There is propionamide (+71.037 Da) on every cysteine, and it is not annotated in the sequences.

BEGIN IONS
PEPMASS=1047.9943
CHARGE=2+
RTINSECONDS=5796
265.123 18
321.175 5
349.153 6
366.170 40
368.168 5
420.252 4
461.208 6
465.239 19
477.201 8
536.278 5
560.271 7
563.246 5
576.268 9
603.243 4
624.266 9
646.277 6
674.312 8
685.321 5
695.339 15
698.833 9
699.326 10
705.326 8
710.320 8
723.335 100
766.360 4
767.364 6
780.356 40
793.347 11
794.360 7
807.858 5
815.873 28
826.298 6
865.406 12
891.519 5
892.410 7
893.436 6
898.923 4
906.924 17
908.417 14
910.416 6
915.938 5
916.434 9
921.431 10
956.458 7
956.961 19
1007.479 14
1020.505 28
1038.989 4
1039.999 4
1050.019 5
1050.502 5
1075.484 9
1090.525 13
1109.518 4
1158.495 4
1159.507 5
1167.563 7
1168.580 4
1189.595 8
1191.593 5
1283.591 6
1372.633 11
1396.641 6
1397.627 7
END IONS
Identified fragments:
265.123: y2
366.170: y3
465.239: y4
536.278: y5
699.326: y6
1075.484: y9
1372.633: y12
461.208: b4
624.266: b5
723.335: b6
921.431: b8
1020.505: b9
1167.563: b10
1396.641: b12
705.326: b6-18
695.339: a6
893.436: a8
1038.989: p-18^2+
349.153: internal NYA
477.201: internal PSEY
560.271: internal PTVFD
576.268: internal PSEYV
674.312: internal PTVFDN
Matches: {"FPSEYVPTVFDNYAVTVM(+15.99)": "confident, 99%"}
Elemental formula: C98H139N19O30S
Bond coverage: 11 of 17
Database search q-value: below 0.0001
Protein: Cell division control protein 42 homolog (CDC42, P60953)
Position in protein: 28-45
Protein's organism: Homo sapiens
Measured neutral mass: 2093.974 Da
Order not fixed by the main ion series: F1-E4, P7-T8, D11-N12, V17-M18

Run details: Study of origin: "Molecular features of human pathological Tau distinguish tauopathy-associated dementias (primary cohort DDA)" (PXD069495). The biological material was derived from Homo sapiens. Conditions of this sample: material: cerebral cortex; clinical group: chronic traumatic encephalopathy; extract: sarkosyl-insoluble fraction. Proteins were proteolysed with trypsin. MS/MS acquired on timsTOF Pro.